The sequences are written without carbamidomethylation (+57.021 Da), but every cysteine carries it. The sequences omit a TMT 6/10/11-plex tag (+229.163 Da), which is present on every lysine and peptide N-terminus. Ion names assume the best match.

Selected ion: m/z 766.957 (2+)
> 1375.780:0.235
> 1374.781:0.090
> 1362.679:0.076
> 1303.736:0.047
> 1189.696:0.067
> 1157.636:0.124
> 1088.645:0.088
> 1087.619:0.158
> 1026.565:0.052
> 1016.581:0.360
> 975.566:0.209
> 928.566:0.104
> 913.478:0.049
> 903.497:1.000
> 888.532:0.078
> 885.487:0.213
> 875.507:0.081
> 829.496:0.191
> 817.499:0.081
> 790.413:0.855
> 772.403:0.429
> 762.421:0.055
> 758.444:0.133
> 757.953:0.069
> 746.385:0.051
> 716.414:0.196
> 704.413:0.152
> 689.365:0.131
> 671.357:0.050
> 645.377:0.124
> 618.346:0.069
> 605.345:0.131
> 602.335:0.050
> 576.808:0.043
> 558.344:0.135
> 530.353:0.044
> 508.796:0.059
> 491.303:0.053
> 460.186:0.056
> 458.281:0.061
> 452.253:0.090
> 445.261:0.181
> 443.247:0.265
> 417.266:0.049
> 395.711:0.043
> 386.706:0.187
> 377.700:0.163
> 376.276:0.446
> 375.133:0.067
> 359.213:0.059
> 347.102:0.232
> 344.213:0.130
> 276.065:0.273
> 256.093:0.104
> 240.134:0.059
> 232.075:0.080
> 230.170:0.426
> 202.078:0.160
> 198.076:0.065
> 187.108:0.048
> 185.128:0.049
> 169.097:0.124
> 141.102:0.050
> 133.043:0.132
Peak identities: [(376.276, "y1"), (230.170, "cleaved tag"), (975.566, "y7"), (716.414, "b5"), (829.496, "b6"), (445.261, "b2"), (704.413, "y4"), (558.344, "b3"), (758.444, "precursor-NH3++"), (605.345, "y3"), (344.213, "b1"), (645.377, "b4"), (1157.636, "b9"), (928.566, "b7"), (1088.645, "y8"), (817.499, "y5"), (888.532, "y6"), (757.953, "precursor-H2O++"), (1189.696, "y9"), (491.303, "y2"), (417.266, "a2"), (530.353, "a3")]
Best candidate: NTISAIVNDK
ID confidence: 99%
Calculated monoisotopic mass: 1531.8976 Da; Share of listed intensity explained: 33%; Bonds covered: 9 of 9; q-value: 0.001; Order not fixed by the main ion series: none

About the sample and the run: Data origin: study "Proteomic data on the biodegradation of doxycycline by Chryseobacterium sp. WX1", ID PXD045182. Source organism: Chryseobacterium sp. P567. The sample: strain: WX1; material: cells; time: 24 h; medium: doxycycline degradation medium. enzyme=trypsin. These are HCD spectra acquired on Orbitrap Exploris 480.